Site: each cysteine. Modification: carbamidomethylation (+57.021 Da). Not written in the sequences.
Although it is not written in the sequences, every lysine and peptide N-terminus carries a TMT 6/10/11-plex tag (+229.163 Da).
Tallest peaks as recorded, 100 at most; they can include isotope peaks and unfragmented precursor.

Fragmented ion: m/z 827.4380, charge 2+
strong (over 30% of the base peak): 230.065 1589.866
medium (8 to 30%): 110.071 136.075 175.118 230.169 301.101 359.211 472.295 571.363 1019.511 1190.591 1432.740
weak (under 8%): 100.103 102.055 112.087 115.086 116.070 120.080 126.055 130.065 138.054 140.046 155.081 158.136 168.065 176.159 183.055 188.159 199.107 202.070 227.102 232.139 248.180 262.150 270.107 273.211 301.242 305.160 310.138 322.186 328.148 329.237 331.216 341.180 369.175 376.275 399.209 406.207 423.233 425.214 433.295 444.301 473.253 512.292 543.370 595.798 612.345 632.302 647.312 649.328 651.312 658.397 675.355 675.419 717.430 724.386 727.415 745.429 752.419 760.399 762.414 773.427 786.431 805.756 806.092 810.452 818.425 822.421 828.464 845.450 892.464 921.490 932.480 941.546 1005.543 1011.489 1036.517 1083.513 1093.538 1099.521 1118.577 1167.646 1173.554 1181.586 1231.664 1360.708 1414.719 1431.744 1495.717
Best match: ELVSSM[Oxidation]LPETFR
Conf.: 0.99
PTMs: oxidation on M6
Elemental formula: C70[13C]4H121N16[15N]O23S
Calculated monoisotopic mass: 1652.8646 Da
Matched intensity: 34%
Cleavages seen: 10 of 11
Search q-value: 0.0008
Protein: Deoxynucleoside triphosphate triphosphohydrolase SAMHD1 (NEMVEDRAFT_v1g246030, A7SLH5)
Protein positions: 542-553
Residues the ladder does not order: P8-E9
Peaks accounted for:
m/z 102.055: immonium E
m/z 112.087: immonium R-NH3
m/z 120.080: immonium F
m/z 175.118: y1
m/z 230.169: tag ion
m/z 305.160: y2-NH3
m/z 310.138: internal-PET-H2O
m/z 322.186: y2
m/z 328.148: internal-PET
m/z 331.216: a1
m/z 359.211: b1
m/z 406.207: y3-NH3
m/z 423.233: y3
m/z 444.301: a2
m/z 472.295: b2
m/z 543.370: a3
m/z 571.363: b3
m/z 632.302: y5-NH3
m/z 649.328: y5
m/z 658.397: b4
m/z 717.430: a5
m/z 727.415: b5-H2O
m/z 745.429: b5
m/z 762.414: y6
m/z 818.425: precursor-H2O++
m/z 828.464: b6-CH4SO
m/z 845.450: y7-CH4SO
m/z 892.464: b6
m/z 932.480: y8-CH4SO
m/z 941.546: b7-CH4SO
m/z 1005.543: b7
m/z 1019.511: y9-CH4SO
m/z 1083.513: y9
m/z 1118.577: y10-CH4SO
m/z 1167.646: b9-CH4SO
m/z 1231.664: y11-CH4SO

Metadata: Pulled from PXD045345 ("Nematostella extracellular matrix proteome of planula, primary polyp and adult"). Organism: Nematostella vectensis. The sample: material: decellularized mesoglea (extracellular matrix). Digestion of the proteins employed trypsin. Mass spectrometer: Q Exactive.